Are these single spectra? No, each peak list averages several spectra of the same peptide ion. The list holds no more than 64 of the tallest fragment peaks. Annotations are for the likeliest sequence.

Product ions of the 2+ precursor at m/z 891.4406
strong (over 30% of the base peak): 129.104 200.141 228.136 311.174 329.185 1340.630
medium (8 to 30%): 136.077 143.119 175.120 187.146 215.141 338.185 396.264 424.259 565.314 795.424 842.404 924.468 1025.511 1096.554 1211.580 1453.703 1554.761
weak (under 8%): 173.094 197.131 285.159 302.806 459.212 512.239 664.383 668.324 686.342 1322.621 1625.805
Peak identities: 175.120 = y1 +R, 338.185 = y2 +Y, 565.314 = y4 +NL, 664.383 = y5 +V, 795.424 = y6 +M, 924.468 = y7 +E, 1025.511 = y8 +T, 1096.554 = y9 +A, 1211.580 = y10 +D, 1340.630 = y11 +E, 1453.703 = y12 +L, 1554.761 = y13 +T, 1625.805 = y14 +A, 228.136 = b2 +(cam)-VA, 329.185 = b3 +T, 686.342 = b6 +LED, 1322.621 = y11-H2O, 311.174 = b3-H2O, 424.259 = b4-H2O, 668.324 = b6-H2O, 129.104 = a1, 200.141 = a2, 173.094 = AT internal, 187.146 = TL-CO internal, 197.131 = TL-H2O internal, 215.141 = TL internal, 459.212 = TLED internal, 136.077 = immonium Y
Proposed peptides: {"(cam)-VATLEDATEMVNLYR": 0.99}
Molecular formula: C76H124N20O27S
Monoisotopic mass: 1780.8666 Da
Share of listed intensity explained: 93%
Protein match: 2-oxoglutarate dehydrogenase E1 component (sucA, P0AFG3)
Location: 496-510

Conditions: Taxonomy: Escherichia coli. Acquired with HCD fragmentation.